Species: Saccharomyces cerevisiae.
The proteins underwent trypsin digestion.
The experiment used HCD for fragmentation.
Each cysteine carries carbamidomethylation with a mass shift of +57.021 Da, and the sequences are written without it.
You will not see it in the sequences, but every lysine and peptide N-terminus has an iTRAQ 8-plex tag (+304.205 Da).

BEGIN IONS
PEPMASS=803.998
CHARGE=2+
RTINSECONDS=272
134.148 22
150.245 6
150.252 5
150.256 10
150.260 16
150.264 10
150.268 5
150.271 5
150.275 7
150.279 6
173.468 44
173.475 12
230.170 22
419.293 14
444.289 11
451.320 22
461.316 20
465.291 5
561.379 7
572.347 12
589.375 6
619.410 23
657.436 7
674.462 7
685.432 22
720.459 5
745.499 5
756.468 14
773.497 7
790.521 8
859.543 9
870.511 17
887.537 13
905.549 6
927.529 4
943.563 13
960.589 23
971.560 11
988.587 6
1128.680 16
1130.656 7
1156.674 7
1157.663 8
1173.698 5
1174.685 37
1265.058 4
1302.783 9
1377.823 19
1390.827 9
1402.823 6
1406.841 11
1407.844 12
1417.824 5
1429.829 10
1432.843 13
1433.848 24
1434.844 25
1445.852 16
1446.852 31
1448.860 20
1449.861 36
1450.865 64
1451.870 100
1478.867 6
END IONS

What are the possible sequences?
RQLANTPAK (prob. 99%)

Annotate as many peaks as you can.
mz,ion
451.320,y1
461.316,b1
561.379,a2
572.347,b2-NH3
589.375,b2
619.410,y3
674.462,a3
685.432,b3-NH3
720.459,y4
745.499,a4
756.468,b4-NH3
773.497,b4
859.543,a5
870.511,b5-NH3
887.537,b5
960.589,a6
971.560,b6-NH3
988.587,b6
1128.680,y8-H2O
1156.674,b8
1157.663,b8+i